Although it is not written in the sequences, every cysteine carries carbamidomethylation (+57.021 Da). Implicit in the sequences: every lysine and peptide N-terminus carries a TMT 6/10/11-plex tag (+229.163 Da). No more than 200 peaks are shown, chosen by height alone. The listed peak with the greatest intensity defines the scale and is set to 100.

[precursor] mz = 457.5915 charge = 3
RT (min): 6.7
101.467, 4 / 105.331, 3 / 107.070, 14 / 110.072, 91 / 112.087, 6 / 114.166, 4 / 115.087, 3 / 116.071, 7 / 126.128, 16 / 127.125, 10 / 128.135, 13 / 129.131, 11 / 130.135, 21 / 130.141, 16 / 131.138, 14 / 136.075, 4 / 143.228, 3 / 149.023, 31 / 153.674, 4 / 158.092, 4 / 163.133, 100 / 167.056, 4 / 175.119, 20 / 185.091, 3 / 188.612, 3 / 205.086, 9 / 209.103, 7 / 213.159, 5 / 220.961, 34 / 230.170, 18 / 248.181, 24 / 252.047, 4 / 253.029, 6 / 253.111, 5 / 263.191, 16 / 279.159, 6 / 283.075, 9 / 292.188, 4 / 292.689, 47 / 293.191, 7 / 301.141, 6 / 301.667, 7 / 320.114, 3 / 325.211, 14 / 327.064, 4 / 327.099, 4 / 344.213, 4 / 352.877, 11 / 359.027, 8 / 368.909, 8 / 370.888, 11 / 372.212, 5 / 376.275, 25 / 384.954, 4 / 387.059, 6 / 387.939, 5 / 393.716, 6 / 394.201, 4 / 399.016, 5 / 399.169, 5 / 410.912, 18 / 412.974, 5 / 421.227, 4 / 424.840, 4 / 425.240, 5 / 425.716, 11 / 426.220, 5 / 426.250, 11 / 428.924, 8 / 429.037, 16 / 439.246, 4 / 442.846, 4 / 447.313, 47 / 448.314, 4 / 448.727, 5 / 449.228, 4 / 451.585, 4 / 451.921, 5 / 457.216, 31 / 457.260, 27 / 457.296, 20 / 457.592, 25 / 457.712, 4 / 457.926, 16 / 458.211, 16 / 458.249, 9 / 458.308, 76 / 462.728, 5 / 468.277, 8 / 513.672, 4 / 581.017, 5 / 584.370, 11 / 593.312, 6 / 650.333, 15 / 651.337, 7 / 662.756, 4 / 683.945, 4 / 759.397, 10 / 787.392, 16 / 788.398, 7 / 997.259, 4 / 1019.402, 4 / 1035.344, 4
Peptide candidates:
- EAYGHHAK (fairly confident)
Modifications: only the fixed ones
Chemical formula: C56[13C]8H97N15[15N]2O16
Intensity explained: 38%
Cleavages seen: 5 of 7
Neutral mass: 1369.753 Da
Order taken from the database: E1-Y3
Annotation:
immonium H 110.072
reporter ion 126.128
reporter ion 127.125
reporter ion 128.135
reporter ion 129.131
reporter ion 130.135
reporter ion 130.141
reporter ion 131.138
immonium Y 136.075
cleaved tag 230.170
y_3(2+) 292.689
y_3(2+) iso1 293.191
y_1 376.275
b_5(2+) 394.201
y_2 447.313
y_2 iso1 448.314
parent-H2O(3+) 451.585
parent-H2O(3+) iso1 451.921
parent(3+) 457.592
parent(3+) iso1 457.926
b_6(2+) 462.728
y_3 584.370
b_3 593.312
b_4 650.333
b_4 iso1 651.337
a_5 759.397
b_5 787.392
b_5 iso1 788.398

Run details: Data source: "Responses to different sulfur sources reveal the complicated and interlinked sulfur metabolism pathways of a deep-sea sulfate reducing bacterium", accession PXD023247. Sample origin: Oceanidesulfovibrio marinus. Experimental condition: run type: fraction series; strain: CS1; material: cells. The enzyme used for digestion was trypsin. Spectra were acquired by HCD fragmentation; the instrument was Q Exactive Plus.